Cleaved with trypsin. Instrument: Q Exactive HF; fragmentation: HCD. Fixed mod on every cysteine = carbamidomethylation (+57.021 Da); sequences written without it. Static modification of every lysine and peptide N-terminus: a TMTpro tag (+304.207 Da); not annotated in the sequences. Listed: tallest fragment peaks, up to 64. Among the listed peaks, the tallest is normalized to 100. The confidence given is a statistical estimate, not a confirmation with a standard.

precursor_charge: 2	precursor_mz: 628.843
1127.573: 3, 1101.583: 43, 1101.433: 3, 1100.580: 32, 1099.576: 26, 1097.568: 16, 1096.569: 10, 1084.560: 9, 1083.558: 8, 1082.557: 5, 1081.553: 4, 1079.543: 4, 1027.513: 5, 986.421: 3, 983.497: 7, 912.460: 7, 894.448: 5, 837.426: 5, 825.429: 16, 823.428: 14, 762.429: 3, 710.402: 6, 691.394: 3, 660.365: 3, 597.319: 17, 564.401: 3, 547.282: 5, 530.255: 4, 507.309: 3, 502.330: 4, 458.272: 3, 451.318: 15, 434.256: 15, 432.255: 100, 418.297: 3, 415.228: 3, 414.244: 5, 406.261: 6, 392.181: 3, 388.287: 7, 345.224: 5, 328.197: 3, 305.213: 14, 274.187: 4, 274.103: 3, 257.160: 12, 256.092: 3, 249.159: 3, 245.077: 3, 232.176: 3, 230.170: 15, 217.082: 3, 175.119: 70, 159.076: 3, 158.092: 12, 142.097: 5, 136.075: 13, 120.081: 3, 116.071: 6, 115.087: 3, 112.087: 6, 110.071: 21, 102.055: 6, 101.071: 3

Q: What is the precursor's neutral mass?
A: The value is 1255.671 Da, the product of (m/z − 1.00728) and 2.

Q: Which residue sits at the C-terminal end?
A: R (arginine).

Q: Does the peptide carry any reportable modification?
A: None to report.

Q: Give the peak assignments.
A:
ion	m/z
y1 +R	175.119
y2 +V	274.187
y3 +A	345.224
y4 +S	432.255
y5 +D	547.282
y6 +I	660.365
y7 +Y	823.428
b1 +E	434.256
b2 +Y	597.319
b3 +I	710.402
b4 +D	825.429
b5 +S	912.460
b6 +A	983.497
b7 +V	1082.557
y1-NH3	158.092
y2-NH3	257.160
y3-NH3	328.197
y4-H2O	414.244
y4-NH3	415.228
y5-NH3	530.255
b5-H2O	894.448
a1	406.261
SA internal	159.076
DSA-H2O internal	256.092
DSA internal	274.103
YID internal	392.181
imm(E)	102.055
imm(R-NH3)	112.087
imm(Y)	136.075
intact tag	305.213

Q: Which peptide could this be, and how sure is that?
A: EYIDSAVR, very high, 99%

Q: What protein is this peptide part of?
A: Small ribosomal subunit protein uS3y (RPS3B, Q9M339), residues 166 to 173.

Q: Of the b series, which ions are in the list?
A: b1, b2, b3, b4, b5, b6 and b7.

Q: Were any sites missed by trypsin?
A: None.